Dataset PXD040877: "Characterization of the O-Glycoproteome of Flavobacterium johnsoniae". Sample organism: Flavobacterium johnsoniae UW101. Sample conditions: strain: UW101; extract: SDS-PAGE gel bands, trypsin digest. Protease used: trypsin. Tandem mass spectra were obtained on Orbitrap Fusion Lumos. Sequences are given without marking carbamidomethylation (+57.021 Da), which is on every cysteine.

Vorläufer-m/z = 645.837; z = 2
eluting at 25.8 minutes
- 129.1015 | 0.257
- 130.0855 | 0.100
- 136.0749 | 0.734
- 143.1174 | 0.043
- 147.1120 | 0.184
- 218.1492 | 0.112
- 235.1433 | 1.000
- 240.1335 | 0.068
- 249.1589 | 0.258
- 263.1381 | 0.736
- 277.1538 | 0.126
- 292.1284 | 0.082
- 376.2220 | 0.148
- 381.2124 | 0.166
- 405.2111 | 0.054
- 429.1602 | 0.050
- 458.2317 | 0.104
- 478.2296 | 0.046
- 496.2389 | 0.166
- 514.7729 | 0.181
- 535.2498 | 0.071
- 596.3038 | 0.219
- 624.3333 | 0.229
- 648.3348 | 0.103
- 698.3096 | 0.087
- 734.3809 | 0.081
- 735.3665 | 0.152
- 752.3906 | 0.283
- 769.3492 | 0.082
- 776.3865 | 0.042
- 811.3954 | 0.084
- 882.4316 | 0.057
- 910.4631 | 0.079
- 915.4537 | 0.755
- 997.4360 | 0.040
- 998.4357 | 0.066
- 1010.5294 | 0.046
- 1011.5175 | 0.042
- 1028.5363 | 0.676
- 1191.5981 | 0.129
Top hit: VYLYQKDYAK
Conf.: secure
Elemental formula: C62H91N13O17 | Theoretical neutral mass: 1289.6656 Da | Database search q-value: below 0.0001 | Source protein: RagB/SusD domain protein (Fjoh_4950, A5FA21) | Location: 226-235 | Neutral mass: 1289.659 Da | Stretches of unproven order: none
Peak identities:
235.14,a2
915.45,y7
263.14,b2
136.07,immonium Y
1028.54,y8
752.39,y6
249.16,int(YL-CO)
129.10,y1-H2O
624.33,y5
596.30,y9 2+
147.11,y1
514.77,y8 2+
381.21,y3
496.24,y4
735.37,y6-NH3
376.22,b3
1191.60,y9
277.15,int(YL)
218.15,y2
458.23,y7 2+
130.09,y1-NH3
292.13,int(YQ)
734.38,y6-H2O
910.46,b7
535.25,int(YQKD)
405.21,int(LYQ)
1010.53,y8-H2O
478.23,y4-H2O
1011.52,y8-NH3